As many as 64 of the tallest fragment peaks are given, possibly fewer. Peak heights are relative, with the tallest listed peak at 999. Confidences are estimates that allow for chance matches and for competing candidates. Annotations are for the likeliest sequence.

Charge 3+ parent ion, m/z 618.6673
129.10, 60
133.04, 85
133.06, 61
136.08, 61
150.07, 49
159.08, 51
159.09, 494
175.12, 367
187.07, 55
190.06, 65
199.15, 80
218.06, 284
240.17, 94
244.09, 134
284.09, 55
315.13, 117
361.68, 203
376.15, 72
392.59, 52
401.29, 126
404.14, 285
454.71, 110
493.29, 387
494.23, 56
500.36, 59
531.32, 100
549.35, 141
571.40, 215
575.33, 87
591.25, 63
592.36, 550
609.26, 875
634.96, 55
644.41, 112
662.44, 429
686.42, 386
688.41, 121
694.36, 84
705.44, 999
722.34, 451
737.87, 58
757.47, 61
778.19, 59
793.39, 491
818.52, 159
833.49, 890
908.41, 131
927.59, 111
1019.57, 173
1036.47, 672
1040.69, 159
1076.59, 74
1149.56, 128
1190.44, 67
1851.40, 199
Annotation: 705.44 = y5 | 609.26 = b6 | 1036.47 = b10 | 592.36 = y4 | 793.39 = b8 | 722.34 = b7 | 493.29 = y3 | 175.12 = y1 | 361.68 = b7²⁺ | 818.52 = y6 | 244.09 = int DQ | 908.41 = b9 | 1149.56 = b11 | 688.41 = y5-NH3 | 315.13 = int ADQ | 454.71 = b9²⁺ | 575.33 = y4-NH3 | 591.25 = b6-H2O | 494.23 = b5 | 187.07 = int DA
Interpretation: HGDALDLADQILVFK(+43.01)R
Est. probability: 90%
Next best: nothing close
PTMs: carbamylation on K15
Formula: C82H132N24O25
Calculated mass: 1852.9795 Da
Intensity explained: 53%
Order not fixed by the main ion series: H1-L5, F14-K15

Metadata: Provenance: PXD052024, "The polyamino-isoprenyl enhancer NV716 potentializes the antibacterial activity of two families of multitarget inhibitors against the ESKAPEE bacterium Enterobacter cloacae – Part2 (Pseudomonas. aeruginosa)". Species: Pseudomonas aeruginosa BWHPSA046. Conditions of this sample: strain: PAO1; material: total cell lysate; extract: streptavidin enrichment of desthiobiotin-clicked proteins. Enzymatic digestion was performed using trypsin. Acquisition was done on Q Exactive Plus. Multiply charged fragments may be listed at their singly charged m/z, since the data were charge-deconvoluted.